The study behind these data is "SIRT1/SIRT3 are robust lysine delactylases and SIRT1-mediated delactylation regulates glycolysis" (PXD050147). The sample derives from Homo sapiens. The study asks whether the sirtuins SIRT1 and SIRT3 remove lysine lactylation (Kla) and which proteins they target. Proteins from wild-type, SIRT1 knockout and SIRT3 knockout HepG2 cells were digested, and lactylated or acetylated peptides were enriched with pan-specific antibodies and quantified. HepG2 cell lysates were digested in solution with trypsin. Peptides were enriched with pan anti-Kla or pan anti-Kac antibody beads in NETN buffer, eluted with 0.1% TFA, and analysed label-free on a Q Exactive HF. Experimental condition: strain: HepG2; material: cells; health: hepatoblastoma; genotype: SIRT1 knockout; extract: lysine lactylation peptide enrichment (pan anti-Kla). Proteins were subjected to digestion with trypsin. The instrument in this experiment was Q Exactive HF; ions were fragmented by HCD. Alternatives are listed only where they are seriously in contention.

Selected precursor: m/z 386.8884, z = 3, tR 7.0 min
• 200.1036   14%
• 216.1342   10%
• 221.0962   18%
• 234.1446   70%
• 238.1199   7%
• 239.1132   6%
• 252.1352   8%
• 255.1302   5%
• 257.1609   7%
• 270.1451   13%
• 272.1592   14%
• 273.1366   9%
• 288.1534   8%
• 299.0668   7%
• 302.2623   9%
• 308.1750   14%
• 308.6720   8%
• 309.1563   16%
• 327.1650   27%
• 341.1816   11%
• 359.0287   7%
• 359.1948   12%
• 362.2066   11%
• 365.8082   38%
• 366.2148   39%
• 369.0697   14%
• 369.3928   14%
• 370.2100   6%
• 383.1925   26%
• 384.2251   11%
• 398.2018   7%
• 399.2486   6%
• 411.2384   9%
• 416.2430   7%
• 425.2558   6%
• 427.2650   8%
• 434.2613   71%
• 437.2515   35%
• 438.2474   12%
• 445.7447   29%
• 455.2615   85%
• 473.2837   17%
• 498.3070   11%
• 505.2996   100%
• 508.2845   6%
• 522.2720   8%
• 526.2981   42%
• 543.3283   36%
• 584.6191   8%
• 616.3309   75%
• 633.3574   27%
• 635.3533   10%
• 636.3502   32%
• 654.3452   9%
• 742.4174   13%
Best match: KGPTAAQAK(lac)SK [0.75]
Observed mass: 1157.643 Da
Peak labels:
m/z 234.1446: y(2)
m/z 434.2613: y(3)
m/z 505.2996: y(4)
m/z 633.3574: y(5)
m/z 384.2251: b(4)
m/z 455.2615: b(5)
m/z 526.2981: b(6)
m/z 216.1342: y(2)-H2O
m/z 616.3309: y(5)-NH3
m/z 308.1750: y(5)-H2O 2+
m/z 308.6720: y(5)-NH3 2+
m/z 366.2148: b(4)-H2O
m/z 437.2515: b(5)-H2O
m/z 508.2845: b(6)-H2O
m/z 636.3502: b(7)-H2O
m/z 427.2650: a(5)
m/z 498.3070: a(6)
m/z 200.1036: AQ internal
m/z 252.1352: PTA-H2O internal
m/z 270.1451: PTA internal
m/z 272.1592: AK(lac) internal
m/z 288.1534: K(lac)S internal
m/z 327.1650: GPTA internal
m/z 341.1816: PTAA internal
m/z 359.1948: AK(lac)S internal